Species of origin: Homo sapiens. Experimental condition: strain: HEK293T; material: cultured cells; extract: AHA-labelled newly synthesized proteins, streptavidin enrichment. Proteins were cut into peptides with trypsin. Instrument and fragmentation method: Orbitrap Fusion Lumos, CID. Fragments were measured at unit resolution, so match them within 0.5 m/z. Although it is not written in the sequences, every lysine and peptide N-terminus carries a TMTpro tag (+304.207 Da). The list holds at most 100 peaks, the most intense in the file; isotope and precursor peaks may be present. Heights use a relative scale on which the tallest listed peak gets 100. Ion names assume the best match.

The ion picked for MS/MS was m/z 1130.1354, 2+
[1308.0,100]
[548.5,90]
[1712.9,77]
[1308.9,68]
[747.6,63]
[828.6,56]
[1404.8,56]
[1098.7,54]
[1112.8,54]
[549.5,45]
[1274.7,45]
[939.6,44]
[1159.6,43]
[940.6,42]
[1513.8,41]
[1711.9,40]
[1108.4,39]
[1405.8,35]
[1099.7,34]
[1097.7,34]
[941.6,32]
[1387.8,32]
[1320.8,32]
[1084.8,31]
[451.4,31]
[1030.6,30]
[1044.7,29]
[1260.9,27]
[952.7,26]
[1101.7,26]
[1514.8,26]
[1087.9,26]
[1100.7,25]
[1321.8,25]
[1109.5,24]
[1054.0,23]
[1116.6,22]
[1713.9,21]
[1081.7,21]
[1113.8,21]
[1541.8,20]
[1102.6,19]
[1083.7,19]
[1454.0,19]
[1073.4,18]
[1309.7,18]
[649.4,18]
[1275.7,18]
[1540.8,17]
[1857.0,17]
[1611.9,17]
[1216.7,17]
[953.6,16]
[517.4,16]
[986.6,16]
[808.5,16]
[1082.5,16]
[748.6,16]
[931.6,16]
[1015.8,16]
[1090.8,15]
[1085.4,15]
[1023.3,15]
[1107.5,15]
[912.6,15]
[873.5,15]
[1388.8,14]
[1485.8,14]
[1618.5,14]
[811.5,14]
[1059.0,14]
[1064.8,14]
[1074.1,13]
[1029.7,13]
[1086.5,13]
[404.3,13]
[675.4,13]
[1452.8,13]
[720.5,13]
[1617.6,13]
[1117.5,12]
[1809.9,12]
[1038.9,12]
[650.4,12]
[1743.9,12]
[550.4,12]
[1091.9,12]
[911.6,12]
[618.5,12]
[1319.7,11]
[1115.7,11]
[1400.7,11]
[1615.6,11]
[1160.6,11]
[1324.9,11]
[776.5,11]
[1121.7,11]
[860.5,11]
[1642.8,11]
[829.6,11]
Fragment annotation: 451.4 = y1; 548.5 = y2; 649.4 = y3; 720.5 = y4; 1320.8 = y9; 1540.8 = y11; 404.3 = b1; 517.4 = b2; 618.5 = b3; 776.5 = b5; 939.6 = b6; 1452.8 = b10; 1711.9 = b13; 911.6 = a6; 1321.8 = y9 isotope; 1541.8 = y11 isotope
Candidate sequences:
* VLTTGYWPTQ(+0.98)SATPK (confidence 0.40)
* VLTTGYWPTQSATPK isolated at M+1 (confidence 0.05)
* something else (confidence 0.55)
Observed mass: 2258.256 Da